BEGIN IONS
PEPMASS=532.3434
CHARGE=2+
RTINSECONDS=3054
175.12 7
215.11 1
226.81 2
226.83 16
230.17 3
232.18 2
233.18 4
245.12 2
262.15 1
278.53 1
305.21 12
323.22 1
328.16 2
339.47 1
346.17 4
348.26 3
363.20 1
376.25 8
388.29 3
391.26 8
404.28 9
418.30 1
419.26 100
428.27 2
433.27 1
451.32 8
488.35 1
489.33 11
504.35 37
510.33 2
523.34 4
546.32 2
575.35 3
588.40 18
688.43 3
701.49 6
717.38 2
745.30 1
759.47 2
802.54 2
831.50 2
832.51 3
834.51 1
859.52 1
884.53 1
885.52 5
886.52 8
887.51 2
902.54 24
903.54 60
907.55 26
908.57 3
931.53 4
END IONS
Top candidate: (tmtpro)-AIVITSR
Conf.: 99%
Mods: a TMTpro tag on the N-terminus
Precursor mass error: +0.1 ppm
Share of listed intensity explained: 20%
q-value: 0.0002
Measured neutral mass: 1062.672 Da
Peak identities: y1+ at 175.12 | y2-NH3+ at 245.12 | y2+ at 262.15 | tag ion at 305.21 | y3-NH3+ at 346.17 | a1+ at 348.26 | y3+ at 363.20 | b1+ at 376.25 | b2+ at 489.33 | precursor-H2O++ at 523.34 | y5+ at 575.35 | b3+ at 588.40 | y6+ at 688.43 | b4+ at 701.49 | b5+ at 802.54

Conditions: The protease here was trypsin. MS used: Orbitrap Fusion Lumos.